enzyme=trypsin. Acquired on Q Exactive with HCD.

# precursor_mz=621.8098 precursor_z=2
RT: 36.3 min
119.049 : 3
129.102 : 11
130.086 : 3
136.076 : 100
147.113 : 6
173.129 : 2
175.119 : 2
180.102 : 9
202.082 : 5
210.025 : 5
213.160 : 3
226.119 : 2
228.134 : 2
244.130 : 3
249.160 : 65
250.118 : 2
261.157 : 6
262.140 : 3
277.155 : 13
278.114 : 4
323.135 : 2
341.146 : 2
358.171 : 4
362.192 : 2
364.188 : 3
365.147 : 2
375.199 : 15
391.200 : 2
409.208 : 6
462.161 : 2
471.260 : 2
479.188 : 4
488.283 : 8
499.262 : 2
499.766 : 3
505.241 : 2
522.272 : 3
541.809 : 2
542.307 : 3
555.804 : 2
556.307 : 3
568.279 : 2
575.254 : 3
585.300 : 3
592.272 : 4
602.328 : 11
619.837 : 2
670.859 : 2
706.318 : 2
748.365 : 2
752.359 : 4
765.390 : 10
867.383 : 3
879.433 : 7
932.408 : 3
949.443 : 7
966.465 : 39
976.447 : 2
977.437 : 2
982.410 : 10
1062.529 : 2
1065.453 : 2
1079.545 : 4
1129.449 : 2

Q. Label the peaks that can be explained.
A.
* 147.113 = y1 +K
* 261.157 = y2 +N
* 375.199 = y3 +N
* 488.283 = y4 +L
* 602.328 = y5 +N
* 765.390 = y6 +Y
* 879.433 = y7 +N
* 966.465 = y8 +S
* 1079.545 = y9 +L
* 277.155 = b2 +YL
* 364.188 = b3 +S
* 129.102 = y1-H2O
* 130.086 = y1-NH3
* 244.130 = y2-NH3
* 358.171 = y3-NH3
* 471.260 = y4-NH3
* 585.300 = y5-NH3
* 748.365 = y6-NH3
* 949.443 = y8-NH3
* 1062.529 = y9-NH3
* 249.160 = a2
* 202.082 = int(SN)
* 228.134 = int(NL)
* 250.118 = int(NY-CO)
* 278.114 = int(NY)
* 365.147 = int(SNY)
* 391.200 = int(YNL)
* 479.188 = int(SNYN)
* 505.241 = int(NYNL)
* 136.076 = immonium Y

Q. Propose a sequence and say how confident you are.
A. YLSNYNLNNK - 0.99
Probably co-isolated: IM[Oxidation]DDTEAFER/2 at m/z 621.77, with y1 175.119, y6 752.359, y7 867.383, y8 982.410, y9 1129.449